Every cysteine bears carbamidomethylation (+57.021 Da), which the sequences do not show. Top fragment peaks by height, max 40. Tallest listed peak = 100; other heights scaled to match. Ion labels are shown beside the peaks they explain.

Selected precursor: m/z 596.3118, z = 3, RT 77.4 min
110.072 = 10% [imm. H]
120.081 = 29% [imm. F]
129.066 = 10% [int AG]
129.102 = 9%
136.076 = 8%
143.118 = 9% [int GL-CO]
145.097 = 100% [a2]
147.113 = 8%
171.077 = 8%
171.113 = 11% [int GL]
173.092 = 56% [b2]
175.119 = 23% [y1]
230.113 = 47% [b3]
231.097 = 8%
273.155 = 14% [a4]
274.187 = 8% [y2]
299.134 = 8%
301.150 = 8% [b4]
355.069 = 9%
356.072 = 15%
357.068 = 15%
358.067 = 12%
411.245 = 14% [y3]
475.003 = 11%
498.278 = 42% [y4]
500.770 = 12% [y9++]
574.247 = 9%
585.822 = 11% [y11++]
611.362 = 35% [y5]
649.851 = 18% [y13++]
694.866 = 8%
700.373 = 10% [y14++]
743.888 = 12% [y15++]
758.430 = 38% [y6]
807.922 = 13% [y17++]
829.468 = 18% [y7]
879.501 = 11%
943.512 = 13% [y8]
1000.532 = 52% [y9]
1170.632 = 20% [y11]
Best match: TAGASTGAGLGNAFLSHVR, probability 0.99
Modifications: none; Formula: C76H123N25O25; Theoretical neutral mass: 1785.9122 Da; Intensity explained: 82%; Cleavages seen: 15 of 18; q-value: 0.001; From protein: Obg-like ATPase 1 (A0A0F7SGJ1); Organism: Phaffia rhodozyma; Observed mass: 1785.914 Da; Specificity: one end was not made by the enzyme

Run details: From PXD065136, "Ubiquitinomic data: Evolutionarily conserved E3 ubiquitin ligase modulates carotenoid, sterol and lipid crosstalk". Taxon: Phaffia rhodozyma. Recorded for this sample: strain: CBS 6938; genotype: wild type; material: cells; time: 12 h culture; extract: K-ε-GG ubiquitin remnant peptide enrichment. The digesting enzyme was trypsin. Instrument = Q Exactive HF-X; fragmentation = HCD.